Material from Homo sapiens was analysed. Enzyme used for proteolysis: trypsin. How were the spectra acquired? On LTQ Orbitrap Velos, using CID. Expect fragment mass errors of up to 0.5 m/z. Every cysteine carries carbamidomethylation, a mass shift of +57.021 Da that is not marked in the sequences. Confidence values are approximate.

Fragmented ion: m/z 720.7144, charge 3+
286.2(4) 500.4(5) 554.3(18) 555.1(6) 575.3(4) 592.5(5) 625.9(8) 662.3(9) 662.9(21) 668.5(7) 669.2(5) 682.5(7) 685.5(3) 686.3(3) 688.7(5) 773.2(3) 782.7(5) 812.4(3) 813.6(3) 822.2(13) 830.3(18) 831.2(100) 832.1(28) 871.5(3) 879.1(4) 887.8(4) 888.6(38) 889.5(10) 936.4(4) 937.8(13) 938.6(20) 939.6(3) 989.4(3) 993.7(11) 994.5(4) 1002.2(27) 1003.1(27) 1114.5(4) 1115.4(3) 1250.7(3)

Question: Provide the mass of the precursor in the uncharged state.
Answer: The expression (m/z − 1.00728) × 3 evaluates to 2159.121 Da.

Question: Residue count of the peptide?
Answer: Length: 18 residues.

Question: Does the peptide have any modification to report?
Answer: Yes. Reportable: a heavy SILAC label on K10 and a heavy SILAC label on R18.

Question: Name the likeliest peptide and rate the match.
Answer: GVEVDPSLIK[Label:13C(6)15N(2)]DTWHQVYR[Label:13C(6)15N(4)], probability 0.99

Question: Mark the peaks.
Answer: y4 (575.3); y8 (1114.5); y9 (1250.7); y10++ (682.5); y12++ (782.7); y13++ (831.2); y13+++ (554.3); y14++ (888.6); y15++ (937.8); y16++ (1002.2); b3 (286.2); y13-H2O++ (822.2); y16-H2O++ (993.7); y16-H2O+++ (662.9); y8 iso1 (1115.4)

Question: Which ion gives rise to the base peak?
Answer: The peak at m/z 831.2 is y13++: the last 13 residues (PSLIKDTWHQVYR), charge 2+.

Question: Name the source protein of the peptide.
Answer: Dynamin-like GTPase OPA1, mitochondrial (OPA1, O60313), residues 825 to 842.

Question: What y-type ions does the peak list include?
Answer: y4, y8, y9, y10, y12, y13, y14, y15 and y16.